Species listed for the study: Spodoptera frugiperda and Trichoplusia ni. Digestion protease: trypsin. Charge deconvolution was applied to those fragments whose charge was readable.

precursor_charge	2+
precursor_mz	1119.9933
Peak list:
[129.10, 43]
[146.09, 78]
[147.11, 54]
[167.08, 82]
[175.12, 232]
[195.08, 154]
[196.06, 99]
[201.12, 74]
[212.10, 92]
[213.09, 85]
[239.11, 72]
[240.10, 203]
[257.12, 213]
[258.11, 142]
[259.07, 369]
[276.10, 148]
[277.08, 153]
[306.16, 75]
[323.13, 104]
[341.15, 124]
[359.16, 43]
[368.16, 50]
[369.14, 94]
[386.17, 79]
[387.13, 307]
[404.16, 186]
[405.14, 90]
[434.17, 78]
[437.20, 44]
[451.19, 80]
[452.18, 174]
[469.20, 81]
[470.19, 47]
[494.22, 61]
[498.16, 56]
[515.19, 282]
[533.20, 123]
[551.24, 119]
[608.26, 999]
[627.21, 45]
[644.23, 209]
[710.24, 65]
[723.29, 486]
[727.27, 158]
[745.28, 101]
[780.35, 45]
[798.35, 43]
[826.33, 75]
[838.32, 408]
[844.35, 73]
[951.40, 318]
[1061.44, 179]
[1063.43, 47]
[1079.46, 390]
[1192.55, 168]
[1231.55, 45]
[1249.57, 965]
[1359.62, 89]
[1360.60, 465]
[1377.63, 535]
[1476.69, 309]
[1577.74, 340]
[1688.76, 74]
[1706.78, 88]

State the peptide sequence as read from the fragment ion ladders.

The 2+ precursor at m/z 1119.9933 corresponds to a neutral mass of 2237.972 Da.

y ions, from the C-terminus, starting at water plus a proton (19.018):
y1 175.12: +156.10 = R
y2 306.16: +131.04 = M
y3 437.20: +131.04 = M
y4 494.22: +57.02 = G
y5 551.24: +57.02 = G
y6 608.26: +57.02 = G
y7 723.29: +115.03 = D
y8 838.32: +115.03 = D
y9 951.40: +113.08 = L/I
y10 1079.46: +128.06 = Q
y11 1192.55: +113.09 = L/I
y12 1249.57: +57.02 = G
y13 1377.63: +128.06 = Q
y14 1476.69: +99.06 = V
y15 1577.74: +101.05 = T
y16 1706.78: +129.04 = E
Mass difference, last y ion to MH+: 532.20 = a gap, left open

Stepping through the b ions from the N-terminus, beginning from a proton (1.007):
b2 277.08: +276.07 = a gap consistent with E + M(+15.99)
b3 405.14: +128.06 = Q
b4 533.20: +128.06 = Q

Result: [gap 276.07]QQETVQGLQLDDGGGMMR, incomplete where a mass is shown. L = Leu or Ile.

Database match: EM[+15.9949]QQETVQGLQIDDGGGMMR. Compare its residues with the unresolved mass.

Gap 276.07 -> EM[+15.9949] (276.078)
The peptide's calculated mass is 2237.972 Da.

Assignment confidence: 99%
Matched peaks: 175.12 y1, 201.12 TV internal, 213.09 b2-CH4SO, 240.10 QE-H2O internal, 257.12 QQ internal, 258.11 QE internal, 259.07 b2-H2O, 276.10 M[+15.9949]Q internal, 277.08 b2, 306.16 y2, 341.15 b3-CH4SO, 359.16 QET internal, 368.16 QQE-H2O internal, 386.17 QQE internal, 387.13 b3-H2O, 404.16 M[+15.9949]QQ internal, 405.14 b3, 437.20 y3, 469.20 b4-CH4SO, 494.22 y4, 515.19 b4-H2O, 533.20 b4, 551.24 y5, 608.26 y6, 644.23 b5-H2O, 723.29 y7, 745.28 b6-H2O, 838.32 y8, 844.35 b7-H2O, 951.40 y9, 1061.44 y10-H2O, 1079.46 y10, 1192.55 y11, 1231.55 y12-H2O, 1249.57 y12, 1359.62 y13-H2O, 1360.60 y13-NH3, 1377.63 y13, 1476.69 y14, 1577.74 y15, 1706.78 y16